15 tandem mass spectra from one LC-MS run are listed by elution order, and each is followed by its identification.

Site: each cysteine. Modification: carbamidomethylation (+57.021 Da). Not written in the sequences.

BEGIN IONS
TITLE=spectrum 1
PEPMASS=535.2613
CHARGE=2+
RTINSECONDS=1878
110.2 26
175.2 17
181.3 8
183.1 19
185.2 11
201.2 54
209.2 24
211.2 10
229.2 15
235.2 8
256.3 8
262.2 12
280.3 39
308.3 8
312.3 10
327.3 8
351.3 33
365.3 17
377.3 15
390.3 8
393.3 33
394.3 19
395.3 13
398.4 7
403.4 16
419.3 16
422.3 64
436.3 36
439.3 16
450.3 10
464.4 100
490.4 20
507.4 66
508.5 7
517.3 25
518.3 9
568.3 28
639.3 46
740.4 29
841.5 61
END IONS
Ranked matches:
* EVTTAETYR: 99%
Elemental formula: C45H72N12O18 | Mass error: -0.7 ppm | Share of listed intensity explained: 36% | Observed mass: 1068.508 Da | Stretches of unproven order: E1-V2, T7-Y8
Marked peaks: 175.2 -> y1; 201.2 -> a2; 211.2 -> b2-H2O; 229.2 -> b2; 312.3 -> b3-H2O; 422.3 -> y3-NH3; 439.3 -> y3; 568.3 -> y4; 639.3 -> y5; 740.4 -> y6; 841.5 -> y7

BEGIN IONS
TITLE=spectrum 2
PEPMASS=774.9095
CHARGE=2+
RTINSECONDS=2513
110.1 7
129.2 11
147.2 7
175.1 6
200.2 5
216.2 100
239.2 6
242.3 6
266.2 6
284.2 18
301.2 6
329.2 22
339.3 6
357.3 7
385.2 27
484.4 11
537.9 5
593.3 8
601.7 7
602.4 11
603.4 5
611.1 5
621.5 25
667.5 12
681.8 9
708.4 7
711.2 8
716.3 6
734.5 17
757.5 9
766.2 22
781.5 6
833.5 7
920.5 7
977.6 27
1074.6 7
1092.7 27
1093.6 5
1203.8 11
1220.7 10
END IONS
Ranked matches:
* TNIQDGSVLHVTHK: 99%
Elemental formula: C66H109N21O22 | Mass error: -0.7 ppm | Share of listed intensity explained: 80% | Observed mass: 1547.804 Da | Stretches of unproven order: T1-N2
Marked peaks: 110.1 -> immonium H; 129.2 -> y1-H2O; 147.2 -> y1; 216.2 -> b2; 266.2 -> y2-H2O; 284.2 -> y2; 301.2 -> a3; 329.2 -> b3; 385.2 -> y3; 484.4 -> y4; 537.9 -> y10-H2O(2+); 611.1 -> y11(2+); 621.5 -> y5; 667.5 -> y12(2+); 716.3 -> b7; 734.5 -> y6; 766.2 -> precursor-H2O(2+); 833.5 -> y7; 920.5 -> y8; 977.6 -> y9; 1074.6 -> y10-H2O; 1092.7 -> y10; 1093.6 -> y10 iso1; 1203.8 -> y11-NH3; 1220.7 -> y11

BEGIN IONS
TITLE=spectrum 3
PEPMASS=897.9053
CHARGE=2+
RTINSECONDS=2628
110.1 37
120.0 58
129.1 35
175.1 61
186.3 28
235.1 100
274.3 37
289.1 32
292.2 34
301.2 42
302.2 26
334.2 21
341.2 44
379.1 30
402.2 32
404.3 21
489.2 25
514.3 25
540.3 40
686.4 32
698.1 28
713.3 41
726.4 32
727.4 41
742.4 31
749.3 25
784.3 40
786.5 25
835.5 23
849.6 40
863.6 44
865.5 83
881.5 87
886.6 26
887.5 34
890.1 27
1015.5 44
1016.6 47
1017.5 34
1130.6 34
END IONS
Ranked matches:
* SGFSCQIETSGTHEVR: 99%
Elemental formula: C73H115N23O28S | Mass error: -2.3 ppm | Share of listed intensity explained: 24% | Observed mass: 1793.796 Da | Stretches of unproven order: S1-F3, C5-I7, T9-T12, H13-E14
Marked peaks: 110.1 -> immonium H; 120.0 -> immonium F; 175.1 -> y1; 274.3 -> y2; 292.2 -> b3; 379.1 -> b4; 540.3 -> y4; 886.6 -> y8; 1015.5 -> y9

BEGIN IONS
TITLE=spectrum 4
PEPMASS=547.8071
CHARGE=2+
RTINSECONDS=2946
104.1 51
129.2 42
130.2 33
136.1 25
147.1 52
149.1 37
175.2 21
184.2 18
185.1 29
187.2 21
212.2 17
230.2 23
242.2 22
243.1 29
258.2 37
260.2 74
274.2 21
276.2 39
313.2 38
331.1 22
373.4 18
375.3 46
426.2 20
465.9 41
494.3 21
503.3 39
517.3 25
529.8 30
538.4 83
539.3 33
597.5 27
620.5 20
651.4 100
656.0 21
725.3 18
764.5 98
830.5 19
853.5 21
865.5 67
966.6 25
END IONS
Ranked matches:
* AGTTLLYVEK: 99%
Elemental formula: C50H83N11O16 | Mass error: -2.1 ppm | Share of listed intensity explained: 51% | Observed mass: 1093.600 Da | Stretches of unproven order: A1-G2
Marked peaks: 129.2 -> b2 or y1-H2O; 136.1 -> immonium Y; 147.1 -> y1; 212.2 -> b3-H2O; 230.2 -> b3; 258.2 -> y2-H2O; 276.2 -> y2; 313.2 -> b4-H2O; 331.1 -> b4; 375.3 -> y3; 426.2 -> b5-H2O; 538.4 -> y4; 651.4 -> y5; 764.5 -> y6; 865.5 -> y7; 966.6 -> y8

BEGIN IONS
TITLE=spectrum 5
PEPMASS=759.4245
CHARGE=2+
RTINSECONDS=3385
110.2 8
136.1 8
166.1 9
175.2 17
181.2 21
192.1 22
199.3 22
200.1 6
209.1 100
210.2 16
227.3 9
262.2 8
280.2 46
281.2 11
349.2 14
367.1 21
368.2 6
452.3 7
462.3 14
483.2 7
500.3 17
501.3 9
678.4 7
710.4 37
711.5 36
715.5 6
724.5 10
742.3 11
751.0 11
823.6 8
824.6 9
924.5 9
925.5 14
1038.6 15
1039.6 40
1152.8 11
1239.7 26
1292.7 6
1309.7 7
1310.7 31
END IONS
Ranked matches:
* AHASINTLPLPVER: 99%
Elemental formula: C67H112N20O20 | Mass error: -1.1 ppm | Share of listed intensity explained: 58% | Observed mass: 1516.834 Da | Stretches of unproven order: A1-H2, P9-L10, P11-E13
Marked peaks: 110.2 -> immonium H; 175.2 -> y1; 181.2 -> a2; 192.1 -> b2-NH3; 209.1 -> b2; 262.2 -> b3-H2O; 280.2 -> b3; 349.2 -> b4-H2O; 367.1 -> b4; 368.2 -> b4 iso1; 452.3 -> a5; 462.3 -> b5-H2O; 483.2 -> y4-NH3; 500.3 -> y4; 678.4 -> b7-NH3; 710.4 -> y6; 823.6 -> y7; 924.5 -> y8; 1038.6 -> y9; 1292.7 -> y12-NH3; 1309.7 -> y12

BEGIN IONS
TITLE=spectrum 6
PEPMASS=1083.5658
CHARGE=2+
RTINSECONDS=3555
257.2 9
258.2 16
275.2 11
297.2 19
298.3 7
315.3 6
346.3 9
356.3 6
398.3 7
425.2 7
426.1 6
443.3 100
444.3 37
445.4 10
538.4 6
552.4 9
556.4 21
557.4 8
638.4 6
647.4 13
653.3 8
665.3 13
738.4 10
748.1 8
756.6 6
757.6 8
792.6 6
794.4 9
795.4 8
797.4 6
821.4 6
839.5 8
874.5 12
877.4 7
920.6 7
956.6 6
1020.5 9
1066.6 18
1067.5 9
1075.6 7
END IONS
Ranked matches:
* GQTQHLEKDEMLTVLPAQK: 90%
Elemental formula: C93H156N26O31S | Mass error: +0.9 ppm | Share of listed intensity explained: 60% | Observed mass: 2165.117 Da | Stretches of unproven order: G1-H5, K8-V14, Q18-K19
Marked peaks: 257.2 -> y2-H2O; 258.2 -> y2-NH3; 275.2 -> y2; 346.3 -> y3; 398.3 -> b4-NH3; 425.2 -> y4-H2O; 443.3 -> y4; 444.3 -> y4 iso1; 538.4 -> y5-H2O; 552.4 -> b5; 556.4 -> y5; 557.4 -> y5 iso1; 638.4 -> y6-NH3; 647.4 -> b6-H2O; 665.3 -> b6; 794.4 -> b7; 1020.5 -> b9-NH3

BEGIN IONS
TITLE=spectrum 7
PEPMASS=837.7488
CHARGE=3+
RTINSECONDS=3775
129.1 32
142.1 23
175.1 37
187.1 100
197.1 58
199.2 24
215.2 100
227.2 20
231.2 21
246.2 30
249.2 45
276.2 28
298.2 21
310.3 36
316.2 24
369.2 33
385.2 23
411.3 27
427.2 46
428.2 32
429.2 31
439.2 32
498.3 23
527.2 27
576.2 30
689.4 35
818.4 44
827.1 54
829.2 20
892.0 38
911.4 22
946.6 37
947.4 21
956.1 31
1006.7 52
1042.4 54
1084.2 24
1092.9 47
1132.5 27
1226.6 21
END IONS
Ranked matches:
* LTITATEESANFTGEKELHYTR: 99%
Elemental formula: C109H171N29O39 | Mass error: -1.7 ppm | Share of listed intensity explained: 59% | Observed mass: 2510.225 Da | Stretches of unproven order: L1-T2, S9-T13, G14-E15
Marked peaks: 175.1 -> y1; 187.1 -> a2; 197.1 -> b2-H2O; 215.2 -> b2; 276.2 -> y2; 310.3 -> b3-H2O; 411.3 -> b4-H2O; 439.2 -> y3; 576.2 -> y4; 689.4 -> y5; 818.4 -> y6; 827.1 -> y14(2+); 946.6 -> y7; 947.4 -> y7 iso1; 956.1 -> y16(2+); 1006.7 -> y17(2+); 1042.4 -> y18(2+); 1092.9 -> y19(2+); 1132.5 -> y9

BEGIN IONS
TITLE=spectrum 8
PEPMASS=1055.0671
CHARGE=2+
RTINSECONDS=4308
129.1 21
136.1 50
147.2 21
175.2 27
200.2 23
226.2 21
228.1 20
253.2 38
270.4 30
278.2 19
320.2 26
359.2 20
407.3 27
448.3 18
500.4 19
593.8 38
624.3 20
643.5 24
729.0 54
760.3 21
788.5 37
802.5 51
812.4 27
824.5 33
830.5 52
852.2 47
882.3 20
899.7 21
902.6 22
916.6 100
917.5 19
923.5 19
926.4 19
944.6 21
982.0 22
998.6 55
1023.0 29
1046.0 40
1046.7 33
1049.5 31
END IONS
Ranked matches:
* LRPGAELLAGAHVGNFVEMK: 99%
Elemental formula: C94H153N27O26S | Mass error: -0.2 ppm | Share of listed intensity explained: 51% | Observed mass: 2108.120 Da | Stretches of unproven order: P3-E6, L7-A11, G14-N15
Marked peaks: 129.1 -> y1-H2O; 147.2 -> y1; 253.2 -> b2-NH3; 270.4 -> b2; 278.2 -> y2; 407.3 -> y3 or b4-NH3; 624.3 -> b6; 643.5 -> b13(2+); 729.0 -> b15(2+); 802.5 -> b16(2+); 824.5 -> y7; 852.2 -> b17(2+); 916.6 -> b18(2+); 923.5 -> y8; 998.6 -> y19(2+); 1046.0 -> precursor-H2O(2+); 1049.5 -> b11

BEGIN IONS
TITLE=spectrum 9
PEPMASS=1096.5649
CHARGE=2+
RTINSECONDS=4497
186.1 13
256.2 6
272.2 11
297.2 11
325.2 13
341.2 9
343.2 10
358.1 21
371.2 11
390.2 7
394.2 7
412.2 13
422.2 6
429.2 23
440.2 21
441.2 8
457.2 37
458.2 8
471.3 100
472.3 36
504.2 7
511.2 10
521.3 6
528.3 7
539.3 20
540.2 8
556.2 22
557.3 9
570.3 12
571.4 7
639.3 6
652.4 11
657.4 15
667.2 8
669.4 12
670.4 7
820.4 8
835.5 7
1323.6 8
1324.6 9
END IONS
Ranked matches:
* NADGVVIVTPEYNYSVPGGLK: 99%
Elemental formula: C99H154N24O32 | Mass error: -0.4 ppm | Share of listed intensity explained: 74% | Observed mass: 2191.115 Da | Stretches of unproven order: N1-A2, D3-G4, V8-T9, P10-N13, P17-K21
Marked peaks: 186.1 -> b2; 341.2 -> b4-NH3; 358.1 -> b4; 429.2 -> a5; 440.2 -> b5-NH3; 441.2 -> b5-NH3 iso1; 457.2 -> b5; 458.2 -> b5 iso1; 471.3 -> y5; 472.3 -> y5 iso1; 528.3 -> a6; 539.3 -> b6-NH3; 540.2 -> b6-NH3 iso1; 556.2 -> b6; 557.3 -> b6 iso1; 570.3 -> y6; 639.3 -> y7-H2O; 652.4 -> b7-NH3; 657.4 -> y7; 669.4 -> b7; 670.4 -> b7 iso1; 820.4 -> y8; 1323.6 -> y12

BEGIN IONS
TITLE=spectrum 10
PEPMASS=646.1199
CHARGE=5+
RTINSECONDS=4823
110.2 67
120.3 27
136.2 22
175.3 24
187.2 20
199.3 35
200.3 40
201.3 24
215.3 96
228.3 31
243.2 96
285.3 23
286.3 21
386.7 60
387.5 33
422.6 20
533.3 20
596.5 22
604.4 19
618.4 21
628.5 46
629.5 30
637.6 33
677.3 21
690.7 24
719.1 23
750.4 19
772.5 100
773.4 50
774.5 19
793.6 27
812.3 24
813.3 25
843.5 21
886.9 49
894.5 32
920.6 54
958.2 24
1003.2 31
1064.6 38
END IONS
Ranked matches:
* LEIITPDRDYDYFSHINPGHAPANMAIR: 90%
Elemental formula: C144H216N40O43S | Mass error: -1.1 ppm | Share of listed intensity explained: 50% | Observed mass: 3225.563 Da | Stretches of unproven order: L1-E2, I4-F13, S14-H20, P22-A23, N24-I27
Marked peaks: 110.2 -> immonium H; 120.3 -> immonium F; 136.2 -> immonium Y; 175.3 -> y1; 215.3 -> a2; 243.2 -> b2; 386.7 -> y7(2+); 422.6 -> y8(2+); 604.4 -> y5; 772.5 -> y7; 773.4 -> y7 iso1; 793.6 -> y15(2+); 843.5 -> y8; 920.6 -> y24(3+) or b8-H2O; 958.2 -> y25(3+)

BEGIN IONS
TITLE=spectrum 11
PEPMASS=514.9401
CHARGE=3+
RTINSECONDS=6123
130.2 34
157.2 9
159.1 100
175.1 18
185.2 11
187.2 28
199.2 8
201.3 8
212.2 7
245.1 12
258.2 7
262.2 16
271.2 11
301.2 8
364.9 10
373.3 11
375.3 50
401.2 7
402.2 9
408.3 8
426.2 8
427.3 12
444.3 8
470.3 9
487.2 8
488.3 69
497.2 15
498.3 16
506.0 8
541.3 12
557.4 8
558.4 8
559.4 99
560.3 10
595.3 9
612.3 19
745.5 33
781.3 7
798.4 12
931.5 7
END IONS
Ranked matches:
* NPTIDAWWALLSR: 99%
Elemental formula: C72H107N19O19 | Mass error: -0.4 ppm | Share of listed intensity explained: 72% | Observed mass: 1541.798 Da | Stretches of unproven order: N1-P2, T3-I4
Marked peaks: 157.2 -> y1-H2O or b3(2+); 159.1 -> immonium W; 175.1 -> y1; 212.2 -> b2; 245.1 -> y2-NH3 or y4(2+); 262.2 -> y2; 271.2 -> b5(2+) or y5-H2O(2+); 373.3 -> y6(2+); 375.3 -> y3; 408.3 -> b4-H2O; 426.2 -> b4; 470.3 -> y4-H2O; 488.3 -> y4; 541.3 -> b5; 559.4 -> y5; 560.3 -> y5 iso1; 595.3 -> b6-NH3; 612.3 -> b6; 745.5 -> y6; 781.3 -> b7-NH3; 798.4 -> b7; 931.5 -> y7

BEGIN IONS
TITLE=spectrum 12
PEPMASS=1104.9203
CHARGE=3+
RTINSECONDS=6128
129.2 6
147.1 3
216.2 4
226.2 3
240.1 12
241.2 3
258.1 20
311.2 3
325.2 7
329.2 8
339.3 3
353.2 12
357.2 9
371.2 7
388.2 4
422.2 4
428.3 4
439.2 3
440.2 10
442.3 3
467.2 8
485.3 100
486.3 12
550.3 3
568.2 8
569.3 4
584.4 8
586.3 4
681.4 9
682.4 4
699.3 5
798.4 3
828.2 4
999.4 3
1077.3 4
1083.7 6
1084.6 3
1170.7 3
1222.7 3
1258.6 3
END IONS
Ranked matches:
* EQISQLVAQYANEALSPKPFVAGTSVVPPSGK: 90%
Elemental formula: C149H238N38O47 | Mass error: -0.3 ppm | Share of listed intensity explained: 72% | Observed mass: 3311.739 Da | Stretches of unproven order: E1-Q2, I3-Q5, Q9-Y10, A11-L15, S16-V26, P29-G31
Marked peaks: 129.2 -> y1-H2O; 147.1 -> y1; 240.1 -> b2-H2O; 258.1 -> b2; 353.2 -> b3-H2O; 388.2 -> y4; 440.2 -> b4-H2O; 467.2 -> y5-H2O; 485.3 -> y5; 486.3 -> y5 iso1; 568.2 -> b5-H2O; 584.4 -> y6; 586.3 -> b5; 681.4 -> b6-H2O; 699.3 -> b6; 798.4 -> b7; 828.2 -> y17(2+); 1077.3 -> y22(2+); 1222.7 -> y24(2+)

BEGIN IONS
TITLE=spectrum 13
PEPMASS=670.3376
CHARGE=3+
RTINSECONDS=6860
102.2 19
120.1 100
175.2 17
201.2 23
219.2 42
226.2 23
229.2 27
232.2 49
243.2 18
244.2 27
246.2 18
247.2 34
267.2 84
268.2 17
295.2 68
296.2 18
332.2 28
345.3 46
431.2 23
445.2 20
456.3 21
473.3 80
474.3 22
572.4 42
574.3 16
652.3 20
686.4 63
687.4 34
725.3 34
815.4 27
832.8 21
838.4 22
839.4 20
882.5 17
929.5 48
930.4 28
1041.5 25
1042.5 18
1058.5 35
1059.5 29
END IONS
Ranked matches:
* FFVSEDIIENENVQLGR: 99%
Elemental formula: C89H137N23O30 | Mass error: +0.4 ppm | Share of listed intensity explained: 69% | Observed mass: 2007.991 Da | Stretches of unproven order: V3-D6
Marked peaks: 120.1 -> immonium F; 175.2 -> y1; 232.2 -> y2; 267.2 -> a2; 295.2 -> b2; 345.3 -> y3; 456.3 -> y8-H2O(2+) or y4-NH3; 473.3 -> y4; 474.3 -> y4 iso1; 572.4 -> y5; 686.4 -> y6; 687.4 -> y6 iso1; 725.3 -> b6; 815.4 -> y7; 832.8 -> b14(2+); 838.4 -> b7; 929.5 -> y8; 930.4 -> y8 iso1; 1041.5 -> y9-NH3; 1042.5 -> y9-NH3 iso1; 1058.5 -> y9; 1059.5 -> y9 iso1

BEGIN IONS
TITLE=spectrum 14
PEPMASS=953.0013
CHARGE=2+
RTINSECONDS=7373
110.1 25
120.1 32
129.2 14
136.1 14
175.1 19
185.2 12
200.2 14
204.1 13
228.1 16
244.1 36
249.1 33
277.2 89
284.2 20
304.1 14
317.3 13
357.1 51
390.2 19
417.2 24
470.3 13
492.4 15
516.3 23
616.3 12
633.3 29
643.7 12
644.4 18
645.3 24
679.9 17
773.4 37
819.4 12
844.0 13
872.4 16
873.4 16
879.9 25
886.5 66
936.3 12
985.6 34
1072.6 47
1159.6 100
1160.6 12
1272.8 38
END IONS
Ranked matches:
* FEINELSSVIQEVLER: 99%
Elemental formula: C84H137N21O29 | Mass error: -0.6 ppm | Share of listed intensity explained: 62% | Observed mass: 1903.988 Da | Stretches of unproven order: N4-E5
Marked peaks: 175.1 -> y1; 249.1 -> a2; 277.2 -> b2; 304.1 -> y2; 390.2 -> b3; 417.2 -> y3; 516.3 -> y4; 616.3 -> b5-NH3; 633.3 -> b5; 645.3 -> y5; 773.4 -> y6; 879.9 -> y15(2+); 886.5 -> y7; 985.6 -> y8; 1072.6 -> y9; 1159.6 -> y10; 1160.6 -> y10 iso1; 1272.8 -> y11

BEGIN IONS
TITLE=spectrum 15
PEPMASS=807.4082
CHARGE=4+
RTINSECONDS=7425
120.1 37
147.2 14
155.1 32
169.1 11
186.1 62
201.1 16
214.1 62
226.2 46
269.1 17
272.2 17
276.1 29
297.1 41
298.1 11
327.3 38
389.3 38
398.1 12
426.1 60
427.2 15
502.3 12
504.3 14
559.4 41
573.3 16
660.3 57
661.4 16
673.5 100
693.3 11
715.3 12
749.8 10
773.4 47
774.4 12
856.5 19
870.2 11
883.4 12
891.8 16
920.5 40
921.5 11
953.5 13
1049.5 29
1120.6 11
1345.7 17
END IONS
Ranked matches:
* NVICDIDGVLM(ox)HDNVAVPGAAEFLTGILEK: 99%
Elemental formula: C141H228N36O46S2 | Mass error: -0.4 ppm | Share of listed intensity explained: 66% | Observed mass: 3225.604 Da | Stretches of unproven order: N1-V2, C4-I6, D7-A16, P18-A20
Marked peaks: 120.1 -> immonium F; 147.2 -> y1; 186.1 -> a2; 214.1 -> b2; 276.1 -> y2; 327.3 -> b3; 389.3 -> y3; 502.3 -> y4; 559.4 -> y5; 660.3 -> y6; 661.4 -> y6 iso1; 673.5 -> y13(2+); 715.3 -> b6; 773.4 -> y7; 774.4 -> y7 iso1; 883.4 -> b16-NH3(2+) or b16-H2O(2+); 891.8 -> b16(2+); 920.5 -> y8; 921.5 -> y8 iso1; 1049.5 -> y9; 1120.6 -> y10; 1345.7 -> y13

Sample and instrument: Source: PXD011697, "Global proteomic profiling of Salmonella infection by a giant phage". organism=Salmonella phage SPN3US. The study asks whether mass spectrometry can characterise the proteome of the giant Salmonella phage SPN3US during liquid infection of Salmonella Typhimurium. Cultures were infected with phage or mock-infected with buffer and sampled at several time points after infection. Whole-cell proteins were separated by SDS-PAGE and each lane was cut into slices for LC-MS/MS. The sample: material: cells; medium: M9CA medium with glucose. Protease: trypsin. Analysis was carried out on Orbitrap Fusion Lumos. MS2 resolution: low (0.5 m/z tolerance).